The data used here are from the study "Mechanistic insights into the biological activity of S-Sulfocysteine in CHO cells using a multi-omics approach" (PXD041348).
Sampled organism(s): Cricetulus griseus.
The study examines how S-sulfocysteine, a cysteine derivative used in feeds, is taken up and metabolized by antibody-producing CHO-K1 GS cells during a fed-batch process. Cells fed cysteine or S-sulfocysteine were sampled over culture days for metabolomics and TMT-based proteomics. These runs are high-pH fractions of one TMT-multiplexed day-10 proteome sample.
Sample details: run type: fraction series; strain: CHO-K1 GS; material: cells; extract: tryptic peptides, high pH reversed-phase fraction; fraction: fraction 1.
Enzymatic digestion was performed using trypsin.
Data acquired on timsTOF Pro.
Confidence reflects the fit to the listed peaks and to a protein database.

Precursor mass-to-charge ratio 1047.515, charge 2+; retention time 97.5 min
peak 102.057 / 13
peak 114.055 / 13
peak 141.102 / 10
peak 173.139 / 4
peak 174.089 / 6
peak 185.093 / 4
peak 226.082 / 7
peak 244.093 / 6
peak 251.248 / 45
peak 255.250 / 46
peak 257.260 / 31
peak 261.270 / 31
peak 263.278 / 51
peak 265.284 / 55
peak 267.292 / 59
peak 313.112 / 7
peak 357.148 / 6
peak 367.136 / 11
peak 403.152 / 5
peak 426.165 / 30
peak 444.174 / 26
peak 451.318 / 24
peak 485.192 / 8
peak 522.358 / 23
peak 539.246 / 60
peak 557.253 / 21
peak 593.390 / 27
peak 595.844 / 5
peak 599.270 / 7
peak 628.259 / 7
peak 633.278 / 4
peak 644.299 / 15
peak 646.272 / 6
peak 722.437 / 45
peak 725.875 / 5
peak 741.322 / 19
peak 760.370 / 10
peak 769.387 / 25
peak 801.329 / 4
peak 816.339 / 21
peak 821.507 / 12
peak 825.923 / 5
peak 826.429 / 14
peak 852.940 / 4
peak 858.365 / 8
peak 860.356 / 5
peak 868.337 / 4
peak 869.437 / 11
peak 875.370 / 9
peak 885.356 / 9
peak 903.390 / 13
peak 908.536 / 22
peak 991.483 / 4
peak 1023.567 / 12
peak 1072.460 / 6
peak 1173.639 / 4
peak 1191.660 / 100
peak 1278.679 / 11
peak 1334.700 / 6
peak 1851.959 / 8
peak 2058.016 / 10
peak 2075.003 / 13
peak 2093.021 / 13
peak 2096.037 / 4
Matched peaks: 114.055 -> b1 | 185.093 -> internal SP | 226.082 -> internal EN-H2O | 244.093 -> internal EN | 426.165 -> b4-H2O | 444.174 -> b4 | 451.318 -> y1 | 522.358 -> y2 | 539.246 -> b5-H2O | 557.253 -> b5 | 593.390 -> y3 | 599.270 -> internal PADSVE | 644.299 -> b6 | 722.437 -> y4 | 725.875 -> y12^2 | 760.370 -> y13-H2O^2 | 769.387 -> y13^2 | 816.339 -> b8 | 821.507 -> y5 | 825.923 -> y14^2 | 869.437 -> y15^2 | 885.356 -> b9-H2O | 908.536 -> y6 | 1023.567 -> y7 | 1173.639 -> y9-H2O | 1191.660 -> y9 | 1278.679 -> y10 | 1851.959 -> y16
Leading candidate: [+42.0106]-AENSLSDGSPADSVEAAK[+304.2071]
Reliability: very strong
PTMs: acetylation on the N-terminus and a TMTpro tag on K18; Molecular formula: C80[13C]7H141N21[15N]2O36; Explained intensity: 51%; Bonds covered: 15 of 17; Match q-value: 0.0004; Source protein: Nucleosome assembly protein 1-like 4 (Nap1l4, A0A8C2MEZ2); Precursor neutral mass: 2093.015 Da; Order not fixed by the main ion series: D7-G8, P10-A11